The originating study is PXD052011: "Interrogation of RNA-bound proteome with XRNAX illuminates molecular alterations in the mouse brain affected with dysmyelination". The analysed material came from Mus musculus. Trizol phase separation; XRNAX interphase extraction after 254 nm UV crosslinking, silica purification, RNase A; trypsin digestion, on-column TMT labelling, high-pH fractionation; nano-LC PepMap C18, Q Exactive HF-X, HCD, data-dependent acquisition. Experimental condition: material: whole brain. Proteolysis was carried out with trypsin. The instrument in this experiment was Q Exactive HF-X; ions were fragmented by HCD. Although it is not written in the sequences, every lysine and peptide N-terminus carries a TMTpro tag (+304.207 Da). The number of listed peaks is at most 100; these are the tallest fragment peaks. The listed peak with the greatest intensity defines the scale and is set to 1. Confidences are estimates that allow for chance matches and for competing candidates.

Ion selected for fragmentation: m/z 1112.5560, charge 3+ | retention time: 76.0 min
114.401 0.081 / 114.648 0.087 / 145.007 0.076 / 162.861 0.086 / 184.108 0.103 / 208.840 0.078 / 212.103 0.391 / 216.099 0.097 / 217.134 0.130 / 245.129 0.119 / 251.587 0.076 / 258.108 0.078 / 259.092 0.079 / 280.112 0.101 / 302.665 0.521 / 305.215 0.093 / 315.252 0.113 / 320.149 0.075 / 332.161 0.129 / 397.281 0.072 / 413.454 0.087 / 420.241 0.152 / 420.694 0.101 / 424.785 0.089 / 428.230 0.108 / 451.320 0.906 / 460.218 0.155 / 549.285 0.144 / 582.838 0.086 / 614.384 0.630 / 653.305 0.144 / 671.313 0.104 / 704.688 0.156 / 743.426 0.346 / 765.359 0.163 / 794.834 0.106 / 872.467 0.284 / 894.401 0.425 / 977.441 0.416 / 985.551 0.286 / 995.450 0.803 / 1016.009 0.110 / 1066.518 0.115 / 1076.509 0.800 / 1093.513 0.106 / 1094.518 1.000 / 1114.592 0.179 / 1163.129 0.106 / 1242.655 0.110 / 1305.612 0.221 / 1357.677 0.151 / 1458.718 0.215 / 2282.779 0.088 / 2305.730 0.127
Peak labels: 184.108 is int. PN-CO; 212.103 is int. PN; 216.099 is int. SQ; 217.134 is int. PF-CO; 245.129 is int. PF; 258.108 is int. QE; 259.092 is int. EE; 305.215 is tag ion; 332.161 is int. PFS; 420.241 is b(1); 451.320 is y(1); 460.218 is int. PFSQ; 549.285 is b(2); 614.384 is y(2); 671.313 is int. PNPFSQ; 743.426 is y(3); 765.359 is b(4); 872.467 is y(4); 894.401 is b(5); 977.441 is b(6)-H2O; 985.551 is y(5); 995.450 is b(6); 1016.009 is y(14)++; 1066.518 is a(7); 1076.509 is b(7)-H2O; 1094.518 is b(7); 1114.592 is y(6); 1242.655 is y(7); 1305.612 is b(9); 1357.677 is y(8); 1458.718 is y(9)
Proposed sequence: DESEETVPNPFSQLTDQELEEYK
Confidence: confident
Mods: only the fixed ones
Chemical formula: C133[13C]14H225N29[15N]4O54
Precursor error: +7.1 ppm
Bonds covered: 16 of 22
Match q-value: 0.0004
Protein: Beta-adducin (Add2, Q9QYB8)
Residues: 547-569
Taxon: Mus musculus
Precursor neutral mass: 3334.646 Da
Stretches of unproven order: S3-E4, P8-N9, P10-L14